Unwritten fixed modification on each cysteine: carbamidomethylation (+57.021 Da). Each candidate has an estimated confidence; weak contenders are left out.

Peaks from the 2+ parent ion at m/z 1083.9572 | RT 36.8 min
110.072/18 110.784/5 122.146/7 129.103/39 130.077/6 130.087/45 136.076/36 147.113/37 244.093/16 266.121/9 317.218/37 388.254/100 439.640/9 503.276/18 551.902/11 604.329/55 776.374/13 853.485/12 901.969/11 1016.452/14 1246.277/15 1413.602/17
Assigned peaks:
110.072: Imm-H
129.103: y1-H2O
130.087: y1-NH3
136.076: Imm-Y
147.113: y1
244.093: b2
317.218: y3
388.254: y4
503.276: y5
604.329: y6
776.374: y8
1016.452: y10-NH3
1413.602: y13
Best candidate: DQGGYTMHQDQEGDTDAGLK via the M+1 peak - 90%
Calculated mass: 2164.8967 Da
Protein match: Microtubule-associated protein tau (MAPT, P10636)
Residues: 25-44
Taxon: Homo sapiens
Precursor neutral mass: 2165.900 Da (M+1 peak)
Order not fixed by the main ion series: D1-Q2, G3-M7, H8-E12, G13-D14, G18-L19

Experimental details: The sample under study is from Homo sapiens. The proteins were cleaved with trypsin. Fragmentation technique: HCD.